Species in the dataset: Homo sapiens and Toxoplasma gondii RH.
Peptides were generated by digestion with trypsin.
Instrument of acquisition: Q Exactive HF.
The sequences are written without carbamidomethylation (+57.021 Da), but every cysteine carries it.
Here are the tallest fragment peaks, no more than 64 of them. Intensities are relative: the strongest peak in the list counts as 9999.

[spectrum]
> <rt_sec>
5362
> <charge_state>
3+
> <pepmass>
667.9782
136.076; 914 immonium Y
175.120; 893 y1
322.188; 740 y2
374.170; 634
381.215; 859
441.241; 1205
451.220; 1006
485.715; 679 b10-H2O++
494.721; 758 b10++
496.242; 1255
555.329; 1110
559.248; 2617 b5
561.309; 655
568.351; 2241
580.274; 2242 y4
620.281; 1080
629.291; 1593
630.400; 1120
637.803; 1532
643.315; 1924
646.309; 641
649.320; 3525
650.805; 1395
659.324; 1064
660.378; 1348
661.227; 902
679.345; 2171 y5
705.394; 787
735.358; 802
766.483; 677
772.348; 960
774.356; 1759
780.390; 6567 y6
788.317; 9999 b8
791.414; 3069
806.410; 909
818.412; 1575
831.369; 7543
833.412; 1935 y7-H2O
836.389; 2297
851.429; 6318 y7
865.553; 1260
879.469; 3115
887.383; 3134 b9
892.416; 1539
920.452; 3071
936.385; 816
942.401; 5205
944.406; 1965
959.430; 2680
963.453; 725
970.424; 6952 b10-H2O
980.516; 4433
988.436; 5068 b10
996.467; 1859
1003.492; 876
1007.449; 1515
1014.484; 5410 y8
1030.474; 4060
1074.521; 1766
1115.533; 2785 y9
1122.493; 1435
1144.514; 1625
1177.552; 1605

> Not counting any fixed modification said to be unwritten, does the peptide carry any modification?
Yes, it carries deamidation on N5.

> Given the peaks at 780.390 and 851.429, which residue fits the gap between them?
The residue mass of alanine (A) is 71.037, which matches the gap of 71.039.

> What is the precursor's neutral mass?
Take the m/z, subtract 1.00728, multiply what remains by 3, and you get 2000.913 Da.

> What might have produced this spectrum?
RSEAN[Deamidated]GGDVTYATVEEFR [highly likely]

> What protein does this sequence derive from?
tyrosine--tRNA ligase (TGVEG_251880, A0A125YTE0, Toxoplasma gondii), residues 471 to 488; the same sequence is also encoded elsewhere (other genes: 1).

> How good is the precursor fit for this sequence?
Taking 667.9765 as the calculated m/z, the error equals +2.6 ppm.